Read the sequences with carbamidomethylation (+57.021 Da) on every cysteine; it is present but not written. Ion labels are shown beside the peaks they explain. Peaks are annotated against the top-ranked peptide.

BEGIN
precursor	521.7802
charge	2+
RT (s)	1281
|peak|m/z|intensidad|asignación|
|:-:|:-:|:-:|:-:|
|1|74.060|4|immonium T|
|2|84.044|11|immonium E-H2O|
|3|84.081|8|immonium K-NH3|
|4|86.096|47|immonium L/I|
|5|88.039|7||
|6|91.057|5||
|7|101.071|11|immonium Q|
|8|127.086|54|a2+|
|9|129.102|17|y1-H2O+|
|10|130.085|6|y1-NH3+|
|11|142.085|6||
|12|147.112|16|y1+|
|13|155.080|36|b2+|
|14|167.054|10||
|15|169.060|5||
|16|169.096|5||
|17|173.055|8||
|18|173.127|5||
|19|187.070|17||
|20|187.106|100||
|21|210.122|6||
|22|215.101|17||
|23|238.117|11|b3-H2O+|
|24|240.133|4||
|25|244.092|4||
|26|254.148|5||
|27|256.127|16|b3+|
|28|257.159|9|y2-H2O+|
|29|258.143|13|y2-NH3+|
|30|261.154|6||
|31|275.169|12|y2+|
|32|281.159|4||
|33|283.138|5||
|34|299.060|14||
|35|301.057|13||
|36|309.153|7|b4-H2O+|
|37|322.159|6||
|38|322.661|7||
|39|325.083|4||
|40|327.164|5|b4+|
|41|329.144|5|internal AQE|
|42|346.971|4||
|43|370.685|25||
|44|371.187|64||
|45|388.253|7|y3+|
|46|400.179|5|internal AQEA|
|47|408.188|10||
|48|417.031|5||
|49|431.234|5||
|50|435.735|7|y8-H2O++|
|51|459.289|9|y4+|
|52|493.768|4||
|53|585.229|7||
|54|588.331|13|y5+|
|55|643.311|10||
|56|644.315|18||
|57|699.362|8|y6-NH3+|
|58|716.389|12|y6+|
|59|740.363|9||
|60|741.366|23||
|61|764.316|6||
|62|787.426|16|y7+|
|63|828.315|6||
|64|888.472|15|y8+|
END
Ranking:
#1 GPTAQEAIQK (99%)
PTMs: none
Elemental formula: C44H75N13O16
Bonds covered: 8 of 9
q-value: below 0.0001
Organism: Sparus aurata
Measured neutral mass: 1041.546 Da
Stretches of unproven order: G1-P2

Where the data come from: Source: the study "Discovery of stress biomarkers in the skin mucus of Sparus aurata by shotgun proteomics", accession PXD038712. organism=Sparus aurata. The peptides result from digestion with trypsin. Data were collected on Q Exactive.